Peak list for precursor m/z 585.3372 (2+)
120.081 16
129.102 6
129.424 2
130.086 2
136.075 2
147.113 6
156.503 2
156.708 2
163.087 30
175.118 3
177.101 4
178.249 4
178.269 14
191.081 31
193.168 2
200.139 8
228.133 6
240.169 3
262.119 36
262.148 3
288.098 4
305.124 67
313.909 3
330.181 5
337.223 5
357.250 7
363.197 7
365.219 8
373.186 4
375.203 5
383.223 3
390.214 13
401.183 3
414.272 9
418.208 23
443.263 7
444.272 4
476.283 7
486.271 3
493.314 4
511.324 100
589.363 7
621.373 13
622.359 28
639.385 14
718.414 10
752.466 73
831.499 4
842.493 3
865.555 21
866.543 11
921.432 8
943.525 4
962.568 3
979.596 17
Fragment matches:
mz,ion
511.324,y5+
752.466,y7+
305.124,b2+
191.081,b1+
163.087,a1+
622.359,y6-NH3+
418.208,b3+
865.555,y8+
979.596,y9+
120.081,Imm-F
639.385,y6+
390.214,a3+
414.272,y4+
365.219,internal PGPI
200.139,internal NI-CO
357.250,y3+
129.102,y1-H2O+
147.113,y1+
228.133,internal NI
288.098,b2-NH3+
962.568,y9-NH3+
401.183,b3-NH3+
130.086,y1-NH3+
Likeliest peptide: (+43.01)-FNIIQPGPIK - 0.80; or none of these - 0.20
Neutral mass: 1168.660 Da

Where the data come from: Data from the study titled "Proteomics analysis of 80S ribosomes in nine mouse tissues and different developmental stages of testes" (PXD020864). Organism of origin: Mus musculus. Recorded for this sample: material: kidney; time: adult; extract: 80S ribosome (monosome) proteins. Protein cleavage by trypsin. Instrument = Orbitrap Fusion Lumos; fragmentation = HCD.